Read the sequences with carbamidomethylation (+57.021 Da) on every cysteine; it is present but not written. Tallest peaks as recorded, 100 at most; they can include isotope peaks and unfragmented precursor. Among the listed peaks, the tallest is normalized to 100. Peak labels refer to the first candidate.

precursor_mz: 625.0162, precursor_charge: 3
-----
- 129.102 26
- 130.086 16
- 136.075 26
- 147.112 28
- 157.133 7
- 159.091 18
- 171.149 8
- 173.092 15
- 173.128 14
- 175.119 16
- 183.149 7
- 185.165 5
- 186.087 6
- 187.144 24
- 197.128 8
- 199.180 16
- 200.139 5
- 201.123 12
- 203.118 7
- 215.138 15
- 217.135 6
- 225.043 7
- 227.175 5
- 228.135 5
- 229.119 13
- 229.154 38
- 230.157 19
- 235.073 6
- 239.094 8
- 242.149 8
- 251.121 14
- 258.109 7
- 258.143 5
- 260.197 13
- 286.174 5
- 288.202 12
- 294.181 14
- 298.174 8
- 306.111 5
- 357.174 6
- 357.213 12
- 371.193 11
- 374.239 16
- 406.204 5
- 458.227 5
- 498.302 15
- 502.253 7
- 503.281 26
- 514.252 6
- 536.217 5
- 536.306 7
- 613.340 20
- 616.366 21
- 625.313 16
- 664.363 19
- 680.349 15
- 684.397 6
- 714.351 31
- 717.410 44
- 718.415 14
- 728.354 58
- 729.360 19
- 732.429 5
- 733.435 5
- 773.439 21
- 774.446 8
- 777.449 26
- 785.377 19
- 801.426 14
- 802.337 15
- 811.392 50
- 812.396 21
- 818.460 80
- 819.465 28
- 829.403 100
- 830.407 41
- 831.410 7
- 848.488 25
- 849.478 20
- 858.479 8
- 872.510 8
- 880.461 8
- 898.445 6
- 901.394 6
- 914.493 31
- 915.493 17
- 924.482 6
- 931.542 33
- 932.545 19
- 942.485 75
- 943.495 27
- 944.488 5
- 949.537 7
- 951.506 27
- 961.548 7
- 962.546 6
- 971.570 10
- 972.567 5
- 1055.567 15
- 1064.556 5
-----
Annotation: 147.112 is y1 +K, 260.197 is y2 +L, 374.239 is y3 +N, 503.281 is y4 +E, 616.366 is y5 +L, 717.410 is y6 +T, 818.460 is y7 +T, 931.542 is y8 +I, 498.302 is b4, 728.354 is b6 +DD, 829.403 is b7 +T, 942.485 is b8 +I, 1055.567 is b9 +I, 129.102 is y1-H2O, 130.086 is y1-NH3, 357.213 is y3-NH3, 801.426 is y7-NH3, 811.392 is b7-H2O, 406.204 is b7-H2O 2+, 924.482 is b8-H2O, 914.493 is a8, 187.144 is TI-CO internal, 197.128 is TI-H2O internal, 199.180 is IL-CO internal, 200.139 is NL-CO internal, 201.123 is LD-CO internal, 215.138 is TI internal, 227.175 is IL internal, 228.135 is NL internal, 229.119 is LD internal, 357.174 is LEN internal, 718.415 is y6 isotope, 729.360 is b6 isotope, 812.396 is b7-H2O isotope, 819.465 is y7 isotope, 830.407 is b7 isotope, 831.410 is b7 2nd isotope, 915.493 is a8 isotope, 932.545 is y8 isotope, 943.495 is b8 isotope
Proposed sequence: RILDDDTIITTLENLK, 99%
Calculated mass: 1872.0204 Da
Precursor error: +3.4 ppm
Backbone bonds with an ion: 11 of 15
Protein match: Cytoplasmic dynein 1 heavy chain 1 (Dync1h1, Q9JHU4)
Neutral mass: 1872.027 Da

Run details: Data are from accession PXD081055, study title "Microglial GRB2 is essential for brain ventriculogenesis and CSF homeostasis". In terms of species, the sample is from Mus musculus. Sample conditions: material: whole brain; genotype: wild type (Grb2 fl/fl control). The peptides come from proteins digested with trypsin. Spectra were acquired by HCD fragmentation; the instrument was Q Exactive Plus.